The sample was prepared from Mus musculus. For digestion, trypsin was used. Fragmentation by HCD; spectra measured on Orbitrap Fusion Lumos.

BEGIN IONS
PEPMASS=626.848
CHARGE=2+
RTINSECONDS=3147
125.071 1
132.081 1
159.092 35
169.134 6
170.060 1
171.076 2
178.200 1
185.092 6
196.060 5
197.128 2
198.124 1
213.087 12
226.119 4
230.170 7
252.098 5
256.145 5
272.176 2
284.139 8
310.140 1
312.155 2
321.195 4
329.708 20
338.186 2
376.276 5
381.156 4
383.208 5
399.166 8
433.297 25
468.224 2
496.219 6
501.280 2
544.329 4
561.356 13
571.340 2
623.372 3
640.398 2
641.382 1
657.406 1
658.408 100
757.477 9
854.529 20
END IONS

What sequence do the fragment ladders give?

Precursor (2+) at m/z 626.848: neutral mass 1251.681 Da.

y series, C-terminal residue first, counted from water plus a proton (19.018):
y1 376.276: +357.258 = K(+229.16)
y2 433.297: +57.021 = G
y3 561.356: +128.059 = Q
y4 658.408: +97.052 = P
y5 757.477: +99.069 = V
y6 854.529: +97.052 = P
Final y -> MH+: 398.16 = a stretch that the mass alone does not identify

Here is the b series, read from the N-terminus and starting from a proton (1.007):
b2 213.087: +212.080 = possibly D + P (order not shown)
b3 399.166: +186.079 = W
b4 496.219: +97.053 = P

These steps get as far as [212.080]WPVPQGK(+229.16), leaving the gaps open.

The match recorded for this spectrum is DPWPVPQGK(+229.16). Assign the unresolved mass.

DP weighs 212.080, for the gap of 212.080.
Peptide mass: 1251.681 Da (calculated).

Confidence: 99%
Annotation: {"y4": 658.408, "imm W": 159.092, "y2": 433.297, "y6": 854.529, "y4^2": 329.708, "y3": 561.356, "b2": 213.087, "y5": 757.477, "internal PW": 284.139, "b3": 399.166, "intact tag": 230.170, "internal PV-CO": 169.134, "a2": 185.092, "b4": 496.219, "internal WPV": 383.208, "internal PW-CO": 256.145, "y1": 376.276, "y3-NH3": 544.329, "internal PQ": 226.119, "b3-H2O": 381.156, "y4-NH3^2": 321.195, "internal PV": 197.128, "y4-H2O": 640.398, "a4": 468.224, "y4-NH3": 641.382, "internal PQ-CO": 198.124}